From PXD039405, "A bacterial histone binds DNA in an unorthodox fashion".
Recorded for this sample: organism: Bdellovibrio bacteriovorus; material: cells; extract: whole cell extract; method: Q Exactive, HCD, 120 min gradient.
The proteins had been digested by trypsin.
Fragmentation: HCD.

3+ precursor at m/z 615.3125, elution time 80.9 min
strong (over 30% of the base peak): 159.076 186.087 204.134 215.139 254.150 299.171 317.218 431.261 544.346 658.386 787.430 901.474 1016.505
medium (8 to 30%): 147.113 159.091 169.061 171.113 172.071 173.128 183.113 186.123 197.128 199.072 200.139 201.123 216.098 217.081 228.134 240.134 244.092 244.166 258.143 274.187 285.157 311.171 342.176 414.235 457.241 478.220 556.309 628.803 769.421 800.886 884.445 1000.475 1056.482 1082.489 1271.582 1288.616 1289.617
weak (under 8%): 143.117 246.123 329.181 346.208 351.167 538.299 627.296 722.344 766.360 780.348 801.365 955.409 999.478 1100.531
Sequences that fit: {"ASIGQVGNTDNENINLGK": "99%"}
Modifications: none; Cleavages seen: 13 of 17; Protein: Large ribosomal subunit protein uL2 (rplB, Q6MJ17); Protein positions: 190-207; Neutral mass: 1842.916 Da; Residues the ladder does not order: A1-S2, I3-G4, G7-T9
Explained peaks: 143.117: internal-IG-CO, 147.113: y1, 159.076: b2, 171.113: internal-IG, 172.071: internal-GN, 173.128: internal-SI-CO, 183.113: internal-SI-H2O, 186.087: internal-GQ, 186.123: y2-H2O, 199.072: internal-TD-H2O, 200.139: internal-QV-CO, 201.123: internal-SI, 204.134: y2, 216.098: internal-NT, 217.081: internal-TD, 228.134: internal-QV, 240.134: internal-SIG-H2O, 244.092: internal-NE, 244.166: a3, 254.150: b3-H2O, 258.143: internal-SIG, 285.157: internal-GQV, 299.171: internal-IGQ, 311.171: b4-H2O, 317.218: y3, 329.181: b4, 342.176: internal-NIN, 414.235: y4-NH3, 431.261: y4, 457.241: b5, 538.299: b6-H2O, 544.346: y5, 556.309: b6, 658.386: y6, 769.421: y7-H2O, 787.430: y7, 884.445: y8-NH3, 901.474: y8, 999.478: y9-NH3, 1016.505: y9, 1271.582: y12-NH3, 1288.616: y12